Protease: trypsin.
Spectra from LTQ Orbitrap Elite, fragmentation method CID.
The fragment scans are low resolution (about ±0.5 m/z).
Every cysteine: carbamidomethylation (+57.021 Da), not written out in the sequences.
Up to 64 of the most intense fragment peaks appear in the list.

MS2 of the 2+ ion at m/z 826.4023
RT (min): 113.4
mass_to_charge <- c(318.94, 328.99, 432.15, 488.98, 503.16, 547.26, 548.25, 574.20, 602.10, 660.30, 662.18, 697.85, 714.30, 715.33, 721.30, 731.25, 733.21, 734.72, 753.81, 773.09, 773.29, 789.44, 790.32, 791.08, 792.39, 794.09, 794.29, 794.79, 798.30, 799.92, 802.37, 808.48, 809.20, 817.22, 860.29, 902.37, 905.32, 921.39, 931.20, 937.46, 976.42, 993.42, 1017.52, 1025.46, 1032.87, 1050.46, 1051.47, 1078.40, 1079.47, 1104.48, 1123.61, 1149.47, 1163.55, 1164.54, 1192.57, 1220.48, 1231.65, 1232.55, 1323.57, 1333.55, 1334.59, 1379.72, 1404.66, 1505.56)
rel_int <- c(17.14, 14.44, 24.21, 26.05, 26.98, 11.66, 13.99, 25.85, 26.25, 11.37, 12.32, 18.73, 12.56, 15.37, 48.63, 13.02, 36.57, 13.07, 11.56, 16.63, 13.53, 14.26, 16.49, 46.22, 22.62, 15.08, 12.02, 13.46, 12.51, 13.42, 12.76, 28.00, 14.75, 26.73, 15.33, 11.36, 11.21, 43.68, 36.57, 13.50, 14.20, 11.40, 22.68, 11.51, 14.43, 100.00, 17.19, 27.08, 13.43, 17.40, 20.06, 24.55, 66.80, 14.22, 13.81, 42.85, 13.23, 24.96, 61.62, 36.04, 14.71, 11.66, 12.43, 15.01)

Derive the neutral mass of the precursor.
Neutral mass = 2 × (m/z − 1.00728) = 1650.790 Da.

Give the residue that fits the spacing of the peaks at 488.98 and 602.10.
Difference 113.12, in line with leucine or isoleucine (L/I) (residue mass 113.08).

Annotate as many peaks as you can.
y4	432.15
y5	503.16
y7	721.30
y8	792.39
y9	921.39
y10	1050.46
y11	1163.55
y12	1323.57
y13 2+	697.85
y14 2+	733.21
b4	328.99
b5	488.98
b6	602.10
b7	731.25
b8	860.29
b9	931.20
b10	1078.40
b11	1149.47
b12	1220.48
b13	1333.55
b14	1404.66
b15	1505.56
y6 or a6	574.20
p-H2O 2+	817.22
y10 13C	1051.47
b10 13C	1079.47
y11 13C	1164.54
b13 13C	1334.59

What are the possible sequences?
DAAACIEEAFAALATK
Assignment confidence: very strong
Close rivals: nothing close

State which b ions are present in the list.
b4, b5, b6, b7, b8, b9, b10, b11, b12, b13, b14 and b15.

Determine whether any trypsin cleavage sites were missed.
None present.

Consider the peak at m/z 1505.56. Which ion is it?
The peak at m/z 1505.56 is assigned to b15, which represents the first 15 residues (DAAACIEEAFAALAT), charge 1+.